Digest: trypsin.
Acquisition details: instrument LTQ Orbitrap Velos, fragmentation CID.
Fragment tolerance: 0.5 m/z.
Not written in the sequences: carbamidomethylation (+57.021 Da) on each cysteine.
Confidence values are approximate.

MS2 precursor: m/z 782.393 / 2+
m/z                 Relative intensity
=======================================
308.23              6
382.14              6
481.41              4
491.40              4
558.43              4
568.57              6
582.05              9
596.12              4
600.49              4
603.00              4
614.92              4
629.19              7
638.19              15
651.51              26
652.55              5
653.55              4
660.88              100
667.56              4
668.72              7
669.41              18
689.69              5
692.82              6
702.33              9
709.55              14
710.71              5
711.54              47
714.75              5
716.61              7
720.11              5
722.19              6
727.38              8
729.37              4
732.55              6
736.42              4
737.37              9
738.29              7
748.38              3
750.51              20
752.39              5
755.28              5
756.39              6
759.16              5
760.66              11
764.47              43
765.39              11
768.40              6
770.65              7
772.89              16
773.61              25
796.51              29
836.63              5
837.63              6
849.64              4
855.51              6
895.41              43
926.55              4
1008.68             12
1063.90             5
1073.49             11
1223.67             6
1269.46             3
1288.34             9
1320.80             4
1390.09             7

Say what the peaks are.
y4 491.40; y5 638.19; y6 709.55; y7 796.51; y8 895.41; y9 1008.68; y11 1223.67; y12 1320.80; y12^2 660.88; y13^2 711.54; b7 669.41; b8 768.40; b9 855.51; b10 926.55; b11 1073.49; y13-18^2 702.33; b7-18 651.51; b8-18 750.51; b9-18 837.63; prec-18^2 773.61; b7-18 13C 652.55; y6 13C 710.71

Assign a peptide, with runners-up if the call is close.
AATPSQIVSAM(+15.99)SQTR
Conf.: 99%
Other candidates: none